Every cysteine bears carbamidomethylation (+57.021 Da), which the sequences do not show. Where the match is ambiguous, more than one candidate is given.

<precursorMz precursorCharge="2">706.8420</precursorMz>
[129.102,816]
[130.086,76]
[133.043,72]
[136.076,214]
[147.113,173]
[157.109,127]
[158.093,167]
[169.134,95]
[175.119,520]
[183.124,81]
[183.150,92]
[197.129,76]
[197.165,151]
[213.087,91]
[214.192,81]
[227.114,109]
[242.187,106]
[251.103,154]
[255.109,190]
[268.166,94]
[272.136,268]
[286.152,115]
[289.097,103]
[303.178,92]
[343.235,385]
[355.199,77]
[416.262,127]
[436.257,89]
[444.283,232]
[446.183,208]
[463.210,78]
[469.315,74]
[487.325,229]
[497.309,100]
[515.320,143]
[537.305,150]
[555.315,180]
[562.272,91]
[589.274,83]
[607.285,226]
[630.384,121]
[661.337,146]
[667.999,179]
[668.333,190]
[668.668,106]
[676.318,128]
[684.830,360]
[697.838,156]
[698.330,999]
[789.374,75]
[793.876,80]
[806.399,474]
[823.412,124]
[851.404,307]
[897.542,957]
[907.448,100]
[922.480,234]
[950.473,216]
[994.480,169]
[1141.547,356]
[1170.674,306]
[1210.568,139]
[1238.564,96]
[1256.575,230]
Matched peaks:
ion	m/z
prec-NH3 2+	698.330
y1	175.119
y7	806.399
y10	1141.547
b7	851.404
b2	272.136
a8	922.480
y11	1256.575
b5	607.285
b8	950.473
y4-NH3	446.183
b2-NH3	255.109
y9	994.480
y1-NH3	158.093
prec-H2O 2+	697.838
a11	1210.568
y1-H2O	157.109
a7	823.412
y3-NH3	286.152
CGA internal	289.097
y8	907.448
b11	1238.564
y3	303.178
y5	562.272
b5-H2O	589.274
y4	463.210
y7-NH3	789.374
immonium C(cam)	133.043
Sequence: RDFSTPFVCGAR
Confidence: very strong
Molecular formula: C61H93N19O18S; Calculated mass: 1411.6667 Da; Intensity explained: 47%; From protein: Pyridoxal 5'-phosphate synthase subunit PdxS (pdxS, Q8RDP7); Residues: 107-118; Organism: Fusobacterium nucleatum
Likely also present: KISSVPGISVTPVK (2+), giving y1 147.113, b2 242.187, y3 343.235, y4 444.283, b5 515.320, y6 630.384, y9 897.542, y12 1170.674

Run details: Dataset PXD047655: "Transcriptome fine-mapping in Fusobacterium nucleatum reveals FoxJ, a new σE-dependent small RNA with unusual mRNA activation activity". Species of origin: Fusobacterium nucleatum subsp. nucleatum ATCC 23726. Conditions of this sample: strain: ATCC 23726; material: cells; genome: NZ_CP028109.1. enzyme=trypsin. Fragment spectra were generated by HCD and measured on Orbitrap Fusion.